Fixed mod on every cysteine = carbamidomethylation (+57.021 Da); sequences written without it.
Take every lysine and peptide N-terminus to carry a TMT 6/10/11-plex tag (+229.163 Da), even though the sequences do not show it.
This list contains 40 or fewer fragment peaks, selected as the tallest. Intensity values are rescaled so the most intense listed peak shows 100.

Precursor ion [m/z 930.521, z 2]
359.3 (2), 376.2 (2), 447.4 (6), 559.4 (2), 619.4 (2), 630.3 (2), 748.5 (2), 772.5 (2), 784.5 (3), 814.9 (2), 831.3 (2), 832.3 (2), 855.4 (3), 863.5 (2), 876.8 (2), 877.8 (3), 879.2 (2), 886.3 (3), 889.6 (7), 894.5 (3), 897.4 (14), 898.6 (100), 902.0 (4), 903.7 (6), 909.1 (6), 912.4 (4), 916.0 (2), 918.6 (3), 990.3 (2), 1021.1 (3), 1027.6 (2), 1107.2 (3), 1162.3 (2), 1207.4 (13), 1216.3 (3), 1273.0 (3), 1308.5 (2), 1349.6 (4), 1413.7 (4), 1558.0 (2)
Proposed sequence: M(+15.99)GPNLQLIEGDAK
ID confidence: fair, 75%
Competing matches: none
Annotation:
359.3 → y1-NH3
376.2 → y1
447.4 → y2
619.4 → y4
748.5 → y5
886.3 → b6
1413.7 → b11

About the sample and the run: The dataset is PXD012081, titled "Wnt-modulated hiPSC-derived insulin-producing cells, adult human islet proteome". The sample analysed here came from Homo sapiens. Experimental condition: run type: fraction series; material: hiPSC-derived pancreatic endocrine cells and adult pancreatic islets (mixed in TMT pool); extract: basic pH reversed-phase peptide fraction. Enzyme used for proteolysis: trypsin. The peptide ions were fragmented by CID; the mass spectrometer was Orbitrap Fusion. Low-resolution MS/MS; allow 0.5 m/z on fragment masses.